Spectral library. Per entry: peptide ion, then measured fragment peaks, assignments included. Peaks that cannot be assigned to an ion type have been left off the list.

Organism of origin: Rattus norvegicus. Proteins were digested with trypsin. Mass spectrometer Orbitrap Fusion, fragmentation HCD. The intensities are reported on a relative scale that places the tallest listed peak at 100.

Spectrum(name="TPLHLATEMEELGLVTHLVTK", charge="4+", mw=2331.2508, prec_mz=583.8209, MZ=[110.0713,129.1022,147.1129,171.1135,201.1239,233.0946,241.0823,248.1604,259.0930,261.0904,299.1882,349.7153,358.7079,390.1340,399.2477,423.2305,432.2340,449.2526,451.2686,455.7944,460.3156,484.2993,540.8430,596.3548,597.3672,605.3647,633.3657,660.8704,661.3762,669.8872,670.3859,698.4177,716.4097,734.4221,735.4150,845.4523,863.4677,910.5643,967.5905,976.4761,994.4982,1080.6735], I=[24.34,26.97,25.08,30.61,15.89,21.80,15.04,33.24,39.44,23.95,15.45,18.02,16.90,19.22,44.58,16.83,31.12,18.60,16.04,20.07,15.92,70.34,45.64,38.72,35.05,27.86,40.96,21.78,33.32,22.97,34.84,100.00,26.46,21.55,24.69,37.69,82.93,21.28,73.23,15.33,27.67,17.57], label=["imm. H","y1-H2O","y1","a2","int(VT)","int(EM-CO)","int(EE-H2O)","y2","int(EE)","int(EM)","y5^2+","y6^2+","b7-H2O^2+","int(EME)","y7^2+","b8-H2O^2+","b8^2+","b4","int(LVTH)","y8^2+","y4","y9^2+","y10^2+","y11-H2O^2+","y5","y11^2+","b6","y12-H2O^2+","y12-NH3^2+","y12^2+","y12^2+ 13C","y6","b7-H2O","b7","y13^2+","b8-H2O","b8","y8","y9","b9-H2O","b9","y10"])
ID confidence: near certain, 99%